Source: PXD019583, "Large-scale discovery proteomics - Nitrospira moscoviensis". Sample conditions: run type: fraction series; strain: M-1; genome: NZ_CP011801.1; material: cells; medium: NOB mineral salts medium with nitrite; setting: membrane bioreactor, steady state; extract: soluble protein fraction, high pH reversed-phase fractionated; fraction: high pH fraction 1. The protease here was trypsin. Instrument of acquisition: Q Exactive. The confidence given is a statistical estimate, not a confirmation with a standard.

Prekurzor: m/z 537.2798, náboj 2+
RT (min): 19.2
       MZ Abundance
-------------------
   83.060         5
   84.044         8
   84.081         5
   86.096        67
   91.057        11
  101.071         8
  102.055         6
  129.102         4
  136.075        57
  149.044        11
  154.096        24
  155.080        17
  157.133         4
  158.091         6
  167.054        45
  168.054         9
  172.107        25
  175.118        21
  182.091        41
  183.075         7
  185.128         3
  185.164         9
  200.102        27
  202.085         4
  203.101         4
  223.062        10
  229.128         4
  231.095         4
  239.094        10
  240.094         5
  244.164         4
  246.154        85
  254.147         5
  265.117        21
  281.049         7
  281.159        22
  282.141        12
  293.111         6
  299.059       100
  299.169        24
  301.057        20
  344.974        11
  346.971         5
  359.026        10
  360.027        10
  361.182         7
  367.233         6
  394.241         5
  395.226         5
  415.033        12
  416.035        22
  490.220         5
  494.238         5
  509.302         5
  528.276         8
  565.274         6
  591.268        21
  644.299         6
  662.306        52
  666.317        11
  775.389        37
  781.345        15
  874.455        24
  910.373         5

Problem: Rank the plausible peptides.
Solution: QAVIATEDAR
Confidence: 99%
Other contenders: none

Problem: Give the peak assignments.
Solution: y1 175.118, y2 246.154, y3 361.182, y4 490.220, y5 591.268, y6 662.306, y7 775.389, y8 874.455, b2 200.102, b3 299.169, y1-NH3 158.091, y2-NH3 229.128, y6-H2O 644.299, b2-H2O 182.091, b2-NH3 183.075, b3-H2O 281.159, b3-NH3 282.141, b4-H2O 394.241, b4-NH3 395.226, a1 101.071, a2 172.107, precursor-H2O++ 528.276, internal IA-CO 157.133, internal IA 185.128, internal TE-CO 203.101, internal TE 231.095, immonium E-H2O 84.044, immonium L/I 86.096, immonium E 102.055